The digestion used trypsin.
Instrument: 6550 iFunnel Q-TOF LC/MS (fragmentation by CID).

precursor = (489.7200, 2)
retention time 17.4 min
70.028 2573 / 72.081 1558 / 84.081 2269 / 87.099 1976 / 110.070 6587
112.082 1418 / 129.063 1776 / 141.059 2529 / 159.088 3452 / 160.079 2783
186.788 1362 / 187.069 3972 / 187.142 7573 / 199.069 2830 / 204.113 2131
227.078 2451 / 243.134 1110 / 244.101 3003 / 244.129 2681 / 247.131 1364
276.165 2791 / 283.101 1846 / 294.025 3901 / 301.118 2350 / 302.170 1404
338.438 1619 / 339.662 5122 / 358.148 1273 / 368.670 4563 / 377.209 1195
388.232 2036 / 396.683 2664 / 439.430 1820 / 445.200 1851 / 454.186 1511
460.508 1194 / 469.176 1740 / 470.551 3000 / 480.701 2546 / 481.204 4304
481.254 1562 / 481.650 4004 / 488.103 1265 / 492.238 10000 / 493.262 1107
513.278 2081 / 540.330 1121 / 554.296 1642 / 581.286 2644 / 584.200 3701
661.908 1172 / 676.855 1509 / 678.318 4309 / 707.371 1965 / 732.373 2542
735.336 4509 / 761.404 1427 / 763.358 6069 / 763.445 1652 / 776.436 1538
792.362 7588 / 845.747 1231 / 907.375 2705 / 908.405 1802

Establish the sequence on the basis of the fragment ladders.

Precursor neutral mass is 977.425 Da (m/z 489.7200, charge state 2+).

y series read C-terminus first; origin at water plus a proton (19.018):
y2 276.165: +257.147 = a gap that fits E + K, or R + T (order open)
y3 377.209: +101.044 = T
y4 492.238: +115.029 = D
y5 678.318: +186.080 = W
y6 735.336: +57.018 = G
y7 792.362: +57.026 = G
y8 907.375: +115.013 = D
Last y -> MH+ (whole peptide): 71.06 = A

Sequence with mass gaps: ADGGWDT[257.147].

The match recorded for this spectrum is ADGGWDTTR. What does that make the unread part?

257.147 Da is TR, whose residues add up to 257.149.
The peptide's calculated mass is 977.420 Da.

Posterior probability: 0.99
Fragment annotation:
276.165	y(2)
377.209	y(3)
492.238	y(4)
678.318	y(5)
339.662	y(5)²⁺
735.336	y(6)
792.362	y(7)
396.683	y(7)²⁺
907.375	y(8)
187.069	b(2)
283.101	b(4)-H2O
469.176	b(5)-H2O
584.200	b(6)-H2O
481.204	prec-NH3²⁺
159.088	imm(W)